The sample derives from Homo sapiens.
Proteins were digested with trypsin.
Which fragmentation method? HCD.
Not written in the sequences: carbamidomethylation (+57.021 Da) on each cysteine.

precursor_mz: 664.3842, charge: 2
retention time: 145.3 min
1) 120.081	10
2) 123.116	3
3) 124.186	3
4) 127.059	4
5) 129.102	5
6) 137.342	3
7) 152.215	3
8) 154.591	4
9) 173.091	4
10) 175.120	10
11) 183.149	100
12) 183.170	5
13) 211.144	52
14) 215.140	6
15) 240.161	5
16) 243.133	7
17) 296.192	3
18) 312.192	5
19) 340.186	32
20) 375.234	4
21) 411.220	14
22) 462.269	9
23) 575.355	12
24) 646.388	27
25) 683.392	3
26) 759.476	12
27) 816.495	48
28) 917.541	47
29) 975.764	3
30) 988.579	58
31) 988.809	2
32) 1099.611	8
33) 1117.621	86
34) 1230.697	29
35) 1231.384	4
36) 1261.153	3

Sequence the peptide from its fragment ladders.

Precursor: m/z 664.3842; charge: 2+; neutral mass: 1326.754 Da.

For the y series, read from the C-terminus and start from water plus a proton (19.018):
y1 175.120: +156.102 = R
y3 375.234: +200.114 = a gap that may be L/I + S, or T + V (this step gives no order)
y4 462.269: +87.035 = S
y5 575.355: +113.086 = L/I
y6 646.388: +71.033 = A
y7 759.476: +113.088 = L/I
y8 816.495: +57.019 = G
y9 917.541: +101.046 = T
y10 988.579: +71.038 = A
y11 1117.621: +129.042 = E
y12 1230.697: +113.076 = L/I
From the last y ion to the intact peptide (MH+): 97.06 = P

Stepping through the b ions from the N-terminus, beginning from a proton (1.007):
b2 211.144: +210.137 = a gap that may be L/I + P (this step gives no order)
b3 340.186: +129.042 = E
b4 411.220: +71.034 = A

That gives PLEATGLALS<200.114>R; these steps do not settle the rest. Any L could be I.

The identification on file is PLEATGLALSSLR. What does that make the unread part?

- SL: calculated 200.116, observed 200.114
Calculated mass 1326.751 Da; observed 1326.754 Da.

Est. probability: 0.99
Annotated peaks: 175.120 y1 +R | 375.234 y3 +SL | 462.269 y4 +S | 575.355 y5 +L | 646.388 y6 +A | 759.476 y7 +L | 816.495 y8 +G | 917.541 y9 +T | 988.579 y10 +A | 1117.621 y11 +E | 1230.697 y12 +L | 211.144 b2 +PL | 340.186 b3 +E | 411.220 b4 +A | 1099.611 y11-H2O | 183.149 a2 | 312.192 a3 | 173.091 int(AT) | 215.140 int(LE-CO) | 243.133 int(LE)